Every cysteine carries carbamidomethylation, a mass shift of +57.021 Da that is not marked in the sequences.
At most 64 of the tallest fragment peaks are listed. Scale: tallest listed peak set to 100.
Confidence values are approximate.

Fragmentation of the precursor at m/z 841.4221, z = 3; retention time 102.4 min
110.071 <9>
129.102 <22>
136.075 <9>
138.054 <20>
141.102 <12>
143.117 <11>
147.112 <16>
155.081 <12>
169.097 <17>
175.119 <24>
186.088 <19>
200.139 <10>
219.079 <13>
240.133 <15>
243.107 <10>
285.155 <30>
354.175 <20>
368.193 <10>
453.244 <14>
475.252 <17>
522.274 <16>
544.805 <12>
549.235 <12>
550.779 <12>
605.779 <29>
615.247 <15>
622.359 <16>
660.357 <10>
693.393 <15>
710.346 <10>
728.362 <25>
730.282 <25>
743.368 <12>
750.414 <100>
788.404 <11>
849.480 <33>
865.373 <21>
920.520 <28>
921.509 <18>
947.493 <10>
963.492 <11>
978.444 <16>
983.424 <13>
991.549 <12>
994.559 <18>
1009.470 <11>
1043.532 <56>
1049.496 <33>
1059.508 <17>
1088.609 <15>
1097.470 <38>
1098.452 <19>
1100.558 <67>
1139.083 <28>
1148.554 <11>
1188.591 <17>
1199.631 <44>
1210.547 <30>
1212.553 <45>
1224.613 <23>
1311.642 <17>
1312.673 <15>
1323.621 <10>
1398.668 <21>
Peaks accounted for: 147.112 (y1) | 475.252 (y5) | 788.404 (y8) | 1043.532 (y11) | 522.274 (y11²⁺) | 1100.558 (y12) | 550.779 (y12²⁺) | 1199.631 (y13) | 243.107 (b3) | 730.282 (b7) | 983.424 (b10) | 1097.470 (b11) | 1210.547 (b12) | 1323.621 (b13) | 129.102 (y1-H2O) | 1188.591 (y24-H2O²⁺) | 368.193 (int. PGVN)
Ranked matches: {"AGNPDM[+15.9949]QPGVNIIVGPGTEAIAAEGK": "highly likely"}
Calculated mass: 2521.2483 Da
Mass error: -1.5 ppm
Intensity explained: 31%
Bonds covered: 11 of 25
Precursor neutral mass: 2521.244 Da
Probable co-eluting peptide: AM[+15.9949]ENLLQKDPSINVIHTINEPAAVGAYQALK [z=4] - 219.079 (b2) | 693.393 (y6) | 750.414 (y7) | 849.480 (y8) | 920.520 (y9) | 991.549 (y10) | 1059.508 (b9) | 1088.609 (y11)

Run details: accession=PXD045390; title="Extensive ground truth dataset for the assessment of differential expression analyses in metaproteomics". Digestion protease: trypsin. Acquisition: HCD on Orbitrap Exploris 480.